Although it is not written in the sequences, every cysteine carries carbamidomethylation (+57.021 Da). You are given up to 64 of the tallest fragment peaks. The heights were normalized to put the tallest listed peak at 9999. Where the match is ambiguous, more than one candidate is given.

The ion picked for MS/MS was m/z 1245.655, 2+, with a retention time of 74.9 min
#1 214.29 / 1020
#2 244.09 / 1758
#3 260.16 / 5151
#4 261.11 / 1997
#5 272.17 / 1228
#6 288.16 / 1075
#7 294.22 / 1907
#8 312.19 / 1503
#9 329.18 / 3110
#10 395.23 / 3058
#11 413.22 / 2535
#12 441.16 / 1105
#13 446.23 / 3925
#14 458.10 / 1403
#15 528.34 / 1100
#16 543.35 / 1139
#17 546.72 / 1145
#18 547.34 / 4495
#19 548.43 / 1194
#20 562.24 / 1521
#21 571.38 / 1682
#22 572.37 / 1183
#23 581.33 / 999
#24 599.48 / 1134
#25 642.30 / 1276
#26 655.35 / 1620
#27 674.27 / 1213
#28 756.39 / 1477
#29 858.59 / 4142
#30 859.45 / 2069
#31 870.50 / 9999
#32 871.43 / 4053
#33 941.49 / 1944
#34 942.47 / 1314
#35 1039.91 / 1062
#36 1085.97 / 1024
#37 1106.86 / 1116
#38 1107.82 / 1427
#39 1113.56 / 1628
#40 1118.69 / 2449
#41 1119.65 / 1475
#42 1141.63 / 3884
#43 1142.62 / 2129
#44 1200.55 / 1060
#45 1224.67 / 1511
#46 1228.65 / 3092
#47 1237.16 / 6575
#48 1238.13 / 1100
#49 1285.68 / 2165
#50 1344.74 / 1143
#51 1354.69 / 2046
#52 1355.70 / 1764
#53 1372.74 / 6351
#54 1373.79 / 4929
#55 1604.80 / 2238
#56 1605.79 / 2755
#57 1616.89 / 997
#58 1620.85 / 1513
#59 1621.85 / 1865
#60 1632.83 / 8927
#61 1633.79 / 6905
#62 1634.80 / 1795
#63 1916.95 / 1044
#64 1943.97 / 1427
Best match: RGDEIALDASISGSPYPTITWIK
Posterior probability: 90%
Modified residues: none
Monoisotopic mass: 2489.2802 Da
Intensity explained: 67%
Backbone bonds with an ion: 15 of 22
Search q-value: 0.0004
Protein: Titin (TTN, Q8WZ42)
Organism: Homo sapiens
Neutral mass: 2489.295 Da
Stretches of unproven order: R1-G2, L7-D8, S10-I11, P15-Y16, P17-I19, I22-K23
Assignments: y2 = 260.16, y3 = 446.23, y4 = 547.34, y7 = 858.59, y9 = 1118.69, y15 = 1620.85, b2 = 214.29, b3 = 329.18, b4 = 458.10, b5 = 571.38, b6 = 642.30, b8 = 870.50, b9 = 941.49, b11 = 1141.63, b12 = 1228.65, b13 = 1285.68, b14 = 1372.74, b16 = 1632.83, b19 = 1943.97, b3-NH3 = 312.19, b4-NH3 = 441.16, b14-H2O = 1354.69, a5 = 543.35, a14 = 1344.74, a16 = 1604.80, y4 M+1 = 548.43, y7 M+1 = 859.45, b8 M+1 = 871.43, b9 M+1 = 942.47, y9 M+1 = 1119.65, b11 M+1 = 1142.62, b14 M+1 = 1373.79, y15 M+1 = 1621.85, b16 M+1 = 1633.79

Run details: Sample origin: Homo sapiens. Experimental condition: material: skeletal muscle biopsy; clinical group: healthy (no neuromuscular disorder); extract: whole tissue protein lysate, tryptic digest. The digestion used trypsin. Precursors were fragmented using HCD; instrument: Orbitrap Fusion Lumos. Low-resolution MS/MS; allow 0.5 m/z on fragment masses.